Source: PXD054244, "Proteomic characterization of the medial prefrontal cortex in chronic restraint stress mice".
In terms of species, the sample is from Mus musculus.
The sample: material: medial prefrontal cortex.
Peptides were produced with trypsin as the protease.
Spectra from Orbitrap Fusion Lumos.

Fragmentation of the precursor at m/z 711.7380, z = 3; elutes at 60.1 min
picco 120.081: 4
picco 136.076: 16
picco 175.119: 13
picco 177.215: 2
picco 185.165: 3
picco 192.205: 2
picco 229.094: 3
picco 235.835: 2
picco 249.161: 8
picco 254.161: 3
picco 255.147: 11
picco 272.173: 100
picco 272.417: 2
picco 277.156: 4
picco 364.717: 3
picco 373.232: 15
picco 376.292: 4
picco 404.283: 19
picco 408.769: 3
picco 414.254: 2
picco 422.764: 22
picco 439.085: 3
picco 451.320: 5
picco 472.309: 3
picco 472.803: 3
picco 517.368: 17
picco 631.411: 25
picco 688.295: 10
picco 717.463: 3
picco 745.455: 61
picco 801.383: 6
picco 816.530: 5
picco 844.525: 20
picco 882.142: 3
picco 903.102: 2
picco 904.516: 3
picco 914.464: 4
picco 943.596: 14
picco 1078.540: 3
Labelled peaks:
y2	272.173
b4	745.455
b3	631.411
b5	844.525
b1	404.283
b2	517.368
imm. Y	136.076
b6	943.596
y1	175.119
y2-NH3	255.147
y6	688.295
IY-CO internal	249.161
y7	801.383
a5	816.530
a1	376.292
IY internal	277.156
y8	914.464
NN internal	229.094
a4	717.463
y2-H2O	254.161
Possible identities: {"[TMTpro]-VLNNVVIYLLGDEDPR": 0.99}
Modified residues: a TMTpro tag on the N-terminus
Molecular formula: C90[13C]7H158N22[15N]2O29
Error: +5.6 ppm
Share of listed intensity explained: 80%
Cleavages seen: 11 of 15
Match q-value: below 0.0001
Observed mass: 2132.192 Da